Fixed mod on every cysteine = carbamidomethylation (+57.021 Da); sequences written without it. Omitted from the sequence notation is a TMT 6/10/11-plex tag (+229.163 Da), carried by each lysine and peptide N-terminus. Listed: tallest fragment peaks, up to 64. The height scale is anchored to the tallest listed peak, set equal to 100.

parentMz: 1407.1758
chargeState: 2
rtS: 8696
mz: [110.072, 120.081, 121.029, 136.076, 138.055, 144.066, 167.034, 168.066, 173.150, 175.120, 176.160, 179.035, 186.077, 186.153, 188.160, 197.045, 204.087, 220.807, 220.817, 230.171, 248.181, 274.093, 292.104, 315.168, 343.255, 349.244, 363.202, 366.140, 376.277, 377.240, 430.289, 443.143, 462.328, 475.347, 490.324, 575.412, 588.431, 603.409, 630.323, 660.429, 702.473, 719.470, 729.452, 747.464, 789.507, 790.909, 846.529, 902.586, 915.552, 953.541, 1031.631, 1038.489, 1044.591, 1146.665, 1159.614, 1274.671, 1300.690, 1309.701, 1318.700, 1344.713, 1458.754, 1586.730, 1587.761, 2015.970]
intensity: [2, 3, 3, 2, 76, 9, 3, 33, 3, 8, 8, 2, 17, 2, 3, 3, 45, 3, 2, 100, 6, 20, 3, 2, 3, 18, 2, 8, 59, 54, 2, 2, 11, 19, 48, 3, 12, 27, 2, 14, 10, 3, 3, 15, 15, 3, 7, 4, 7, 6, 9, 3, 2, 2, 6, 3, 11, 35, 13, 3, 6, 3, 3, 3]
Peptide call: FIIGSVS(+79.97)EDNS(+79.97)EDEISNLVK
ID confidence: high
Close rivals: nothing close
Mods: phosphorylation on S7 and phosphorylation on S11 | Molecular formula: C110[13C]8H193N25[15N]2O47P2 | Calculated monoisotopic mass: 2812.3226 Da | Precursor error: +5.1 ppm | Intensity explained: 56% | Cleavages seen: 14 of 19 | Protein match: Acetyl-CoA carboxylase 1 (Acaca, Q5SWU9) | Location: 19-38 | Stretches of unproven order: S7-E12
Ions assigned: 376.277 -> y1 | 475.347 -> y2 | 588.431 -> y3 | 702.473 -> y4 | 789.507 -> y5 | 902.586 -> y6 | 1031.631 -> y7 | 1146.665 -> y8 | 377.240 -> b1 | 490.324 -> b2 | 603.409 -> b3 | 660.429 -> b4 | 747.464 -> b5 | 846.529 -> b6 | 1344.713 -> y10-H3PO4 | 1458.754 -> y11-H3PO4 | 729.452 -> b5-H2O | 915.552 -> b7-H3PO4 | 1044.591 -> b8-H3PO4 | 1159.614 -> b9-H3PO4 | 349.244 -> a1 | 462.328 -> a2 | 575.412 -> a3 | 719.470 -> a5 | 315.168 -> int ISN | 120.081 -> imm(F) | 230.171 -> intact tag

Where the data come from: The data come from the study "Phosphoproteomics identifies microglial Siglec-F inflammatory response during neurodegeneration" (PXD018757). Organism of origin: Mus musculus. Proteins were cut into peptides with trypsin. Fragmentation technique: HCD.